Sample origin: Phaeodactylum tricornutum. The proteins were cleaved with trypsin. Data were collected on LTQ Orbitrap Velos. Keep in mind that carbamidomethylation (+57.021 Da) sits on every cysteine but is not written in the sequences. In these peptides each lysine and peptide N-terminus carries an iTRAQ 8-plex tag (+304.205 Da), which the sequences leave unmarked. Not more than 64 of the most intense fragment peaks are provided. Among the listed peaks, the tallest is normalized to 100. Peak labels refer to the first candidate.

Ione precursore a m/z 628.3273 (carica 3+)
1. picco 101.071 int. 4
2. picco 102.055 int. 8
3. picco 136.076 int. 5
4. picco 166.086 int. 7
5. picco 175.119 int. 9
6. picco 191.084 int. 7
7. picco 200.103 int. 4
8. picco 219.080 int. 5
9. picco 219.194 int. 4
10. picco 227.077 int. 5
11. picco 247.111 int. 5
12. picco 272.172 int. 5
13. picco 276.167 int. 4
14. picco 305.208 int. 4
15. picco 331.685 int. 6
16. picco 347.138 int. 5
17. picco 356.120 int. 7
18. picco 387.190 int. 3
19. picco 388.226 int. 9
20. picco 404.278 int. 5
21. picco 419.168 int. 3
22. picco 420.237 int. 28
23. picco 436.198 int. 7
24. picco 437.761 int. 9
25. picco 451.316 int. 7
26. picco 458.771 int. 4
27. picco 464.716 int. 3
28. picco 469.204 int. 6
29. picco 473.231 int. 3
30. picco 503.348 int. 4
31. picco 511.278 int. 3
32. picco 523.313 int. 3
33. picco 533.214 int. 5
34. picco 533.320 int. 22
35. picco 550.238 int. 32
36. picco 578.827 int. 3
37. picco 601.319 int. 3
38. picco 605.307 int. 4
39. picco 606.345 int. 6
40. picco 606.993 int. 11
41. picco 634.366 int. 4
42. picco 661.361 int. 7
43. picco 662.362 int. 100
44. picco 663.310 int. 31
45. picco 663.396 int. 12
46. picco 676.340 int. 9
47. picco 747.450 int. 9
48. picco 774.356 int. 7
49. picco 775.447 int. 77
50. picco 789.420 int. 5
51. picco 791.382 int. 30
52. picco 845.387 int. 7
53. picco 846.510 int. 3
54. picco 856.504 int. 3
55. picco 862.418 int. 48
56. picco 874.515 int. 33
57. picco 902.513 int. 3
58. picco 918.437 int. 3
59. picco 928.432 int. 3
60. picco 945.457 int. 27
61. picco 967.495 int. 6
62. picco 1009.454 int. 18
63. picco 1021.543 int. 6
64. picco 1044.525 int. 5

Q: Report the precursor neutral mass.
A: Multiplying (m/z − 1.00728) by 3 gives a neutral mass of 1881.960 Da.

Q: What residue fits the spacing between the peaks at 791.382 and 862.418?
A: Difference 71.036, in line with alanine (A) (residue mass 71.037).

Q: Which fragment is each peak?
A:
immonium Q 101.071
immonium E 102.055
y1 175.119
M[Oxidation]A-CO internal 191.084
AQ internal 200.103
M[Oxidation]A internal 219.080
VM[Oxidation] internal 247.111
y2 276.167
M[Oxidation]AQ internal 347.138
y6-H2O++ 387.190
y3-NH3 419.168
b1 420.237
y3 436.198
y4-NH3 533.214
b2 533.320
y4 550.238
precursor-CH4SO+++ 606.993
a3 634.366
b3 662.362
a4 747.450
y6-NH3 774.356
b4 775.447
y6 791.382
y7-NH3 845.387
b5-H2O 856.504
y7 862.418
b5 874.515
y8-CH4SO 945.457
y8 1009.454
b6 1021.543
y9-CH4SO 1044.525

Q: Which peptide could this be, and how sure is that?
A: DIELVM[Oxidation]AQINCTR
Confidence in the match: 0.99